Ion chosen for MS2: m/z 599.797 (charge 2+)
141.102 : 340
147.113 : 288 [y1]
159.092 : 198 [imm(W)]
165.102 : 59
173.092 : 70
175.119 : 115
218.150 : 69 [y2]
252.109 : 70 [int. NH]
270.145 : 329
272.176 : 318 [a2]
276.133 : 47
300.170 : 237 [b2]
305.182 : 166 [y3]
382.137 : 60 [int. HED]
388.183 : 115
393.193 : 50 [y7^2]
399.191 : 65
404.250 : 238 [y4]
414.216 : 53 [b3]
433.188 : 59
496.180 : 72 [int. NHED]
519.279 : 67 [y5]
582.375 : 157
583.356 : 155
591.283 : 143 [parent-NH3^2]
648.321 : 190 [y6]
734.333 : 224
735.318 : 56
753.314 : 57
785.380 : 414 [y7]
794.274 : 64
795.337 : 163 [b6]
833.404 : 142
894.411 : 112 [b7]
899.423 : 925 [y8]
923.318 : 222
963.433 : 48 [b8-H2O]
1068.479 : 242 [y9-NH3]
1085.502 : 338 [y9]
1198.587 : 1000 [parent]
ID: LWNHEDVSAK (confidence 0.99)
Molecular formula: C53H79N15O17
Calculated monoisotopic mass: 1197.5778 Da
Share of listed intensity explained: 71%
Cleavages seen: 9 of 9
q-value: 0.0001
Protein: Protein furry homolog-like (FRYL, O94915)
Organism: Homo sapiens
Peptide ends: one end was not made by the enzyme
Order taken from the database: none

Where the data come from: The origin of the sample is Homo sapiens. The sample: strain: LS174T; material: colon epithelial cell line. The enzyme used for digestion was trypsin. The measurements were made on Q Exactive. Fragment m/z values are singly charged equivalents where a charge could be assigned, and as recorded otherwise.